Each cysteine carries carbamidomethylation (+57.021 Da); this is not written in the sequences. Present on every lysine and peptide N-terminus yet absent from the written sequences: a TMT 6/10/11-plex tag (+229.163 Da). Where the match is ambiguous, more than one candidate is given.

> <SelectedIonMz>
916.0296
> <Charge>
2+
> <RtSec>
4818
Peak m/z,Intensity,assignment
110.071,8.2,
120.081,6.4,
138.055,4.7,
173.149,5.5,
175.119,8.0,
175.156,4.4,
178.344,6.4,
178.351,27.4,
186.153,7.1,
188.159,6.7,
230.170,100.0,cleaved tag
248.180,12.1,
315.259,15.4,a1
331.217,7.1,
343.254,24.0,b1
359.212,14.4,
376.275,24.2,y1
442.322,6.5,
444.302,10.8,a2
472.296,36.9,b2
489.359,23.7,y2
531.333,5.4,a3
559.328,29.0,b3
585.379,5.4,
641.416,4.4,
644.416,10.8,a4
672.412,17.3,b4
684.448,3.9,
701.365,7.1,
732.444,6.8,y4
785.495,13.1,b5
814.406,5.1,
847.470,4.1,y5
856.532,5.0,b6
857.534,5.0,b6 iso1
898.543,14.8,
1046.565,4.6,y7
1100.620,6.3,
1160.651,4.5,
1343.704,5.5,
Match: LESILAQDQDLK
Confidence in the match: 99%
Modified residues: only the fixed ones; Elemental formula: C75[13C]8H141N17[15N]2O26; Calculated mass: 1830.0504 Da; Error: -3.2 ppm; Share of listed intensity explained: 65%; Bonds covered: 10 of 11; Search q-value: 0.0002; Protein's organism: Homo sapiens; Measured neutral mass: 1830.045 Da; Order not shown by the fragments: Q9-D10

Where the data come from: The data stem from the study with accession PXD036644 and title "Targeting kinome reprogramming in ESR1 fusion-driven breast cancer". The study's record names Homo sapiens and Mus musculus. The sample: material: patient-derived xenograft tumor; clinical group: ER-positive breast cancer; fraction: 04. Digested with trypsin. Mass spectrometer: LTQ Orbitrap. Fragmentation method: HCD.